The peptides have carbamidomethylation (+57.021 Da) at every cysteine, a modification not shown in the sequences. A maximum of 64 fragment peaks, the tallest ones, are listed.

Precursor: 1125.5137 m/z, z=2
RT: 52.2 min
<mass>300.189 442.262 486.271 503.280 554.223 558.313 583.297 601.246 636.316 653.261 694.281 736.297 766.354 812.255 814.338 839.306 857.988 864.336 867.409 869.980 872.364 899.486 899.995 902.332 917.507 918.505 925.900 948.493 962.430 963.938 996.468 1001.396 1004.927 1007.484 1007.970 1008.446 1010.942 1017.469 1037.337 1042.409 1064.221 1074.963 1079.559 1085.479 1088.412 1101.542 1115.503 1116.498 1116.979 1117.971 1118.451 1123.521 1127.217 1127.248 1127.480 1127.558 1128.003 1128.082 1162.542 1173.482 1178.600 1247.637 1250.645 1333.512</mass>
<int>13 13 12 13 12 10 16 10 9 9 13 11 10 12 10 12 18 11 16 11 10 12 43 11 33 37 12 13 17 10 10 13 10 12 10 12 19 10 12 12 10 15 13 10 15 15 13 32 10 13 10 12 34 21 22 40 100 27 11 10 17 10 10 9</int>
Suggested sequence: EDLENGEDVATCPSCSLIIK, probability 90%
Chemical formula: C92H152N24O37S2; Calculated monoisotopic mass: 2249.0192 Da; Error: -2.8 ppm; Bond coverage: 5 of 19; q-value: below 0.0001; Protein match: Diphthamide biosynthesis protein 3 (DPH3, Q96FX2); Location: 37-56
Peak assignments: b5 601.246, b8 902.332, y8 917.507, y8 iso1 918.505, b9 1001.396, precursor-H2O(2+) 1116.498, b11 1173.482, b12 1333.512

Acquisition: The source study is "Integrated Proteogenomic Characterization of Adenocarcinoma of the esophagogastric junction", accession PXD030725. The analysed material came from Homo sapiens. Experimental condition: material: esophagogastric junction tissue. The digest was prepared with trypsin. The mass spectrometer was autoflex.